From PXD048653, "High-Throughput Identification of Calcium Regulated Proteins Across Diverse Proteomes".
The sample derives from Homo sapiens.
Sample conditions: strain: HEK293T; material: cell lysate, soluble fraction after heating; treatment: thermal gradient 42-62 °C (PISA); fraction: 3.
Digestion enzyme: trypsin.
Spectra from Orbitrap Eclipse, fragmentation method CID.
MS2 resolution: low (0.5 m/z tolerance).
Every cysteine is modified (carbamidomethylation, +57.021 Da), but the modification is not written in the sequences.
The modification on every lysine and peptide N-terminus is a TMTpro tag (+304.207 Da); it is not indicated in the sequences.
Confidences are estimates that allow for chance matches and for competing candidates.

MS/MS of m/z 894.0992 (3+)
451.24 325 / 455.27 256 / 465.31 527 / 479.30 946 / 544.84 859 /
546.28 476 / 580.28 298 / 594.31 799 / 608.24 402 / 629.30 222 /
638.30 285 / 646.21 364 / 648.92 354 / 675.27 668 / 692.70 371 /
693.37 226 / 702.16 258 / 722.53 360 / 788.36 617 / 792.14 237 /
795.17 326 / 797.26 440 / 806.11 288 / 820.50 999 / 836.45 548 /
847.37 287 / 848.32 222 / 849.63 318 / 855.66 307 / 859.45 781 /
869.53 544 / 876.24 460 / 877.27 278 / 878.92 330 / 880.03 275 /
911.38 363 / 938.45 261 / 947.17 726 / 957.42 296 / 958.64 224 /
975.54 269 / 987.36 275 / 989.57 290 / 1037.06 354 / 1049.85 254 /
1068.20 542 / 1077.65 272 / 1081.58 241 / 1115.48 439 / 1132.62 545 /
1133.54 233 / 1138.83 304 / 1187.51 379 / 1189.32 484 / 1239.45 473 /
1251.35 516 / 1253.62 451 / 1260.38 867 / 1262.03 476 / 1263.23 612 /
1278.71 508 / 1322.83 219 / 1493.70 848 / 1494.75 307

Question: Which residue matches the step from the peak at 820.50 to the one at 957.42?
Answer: Gap of 136.92 observed, consistent with residue mass 137.06 for histidine (H).

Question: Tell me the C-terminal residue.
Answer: It is arginine (R).

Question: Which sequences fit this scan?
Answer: {"SESPDHMVSQYQQALEEIER": 0.99}

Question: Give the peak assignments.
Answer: 546.28 (y4); 675.27 (y5); 788.36 (y6); 859.45 (y7); 987.36 (y8); 1115.48 (y9); 1278.71 (y10); 1493.70 (y12); 797.26 (y13^2+); 1037.06 (y17^2+); 608.24 (b3); 820.50 (b5); 957.42 (b6); 479.30 (b6^2+); 544.84 (b7^2+); 1187.51 (b8); 594.31 (b8^2+); 702.16 (b10^2+); 847.37 (b12^2+); 911.38 (b13^2+); 947.17 (b14^2+); 1068.20 (b16^2+); 1132.62 (b17^2+); 1189.32 (b18^2+); 1253.62 (b19^2+); 580.28 (a3); 1494.75 (y12 13C)

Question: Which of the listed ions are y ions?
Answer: y4, y5, y6, y7, y8, y9, y10, y12, y13 and y17.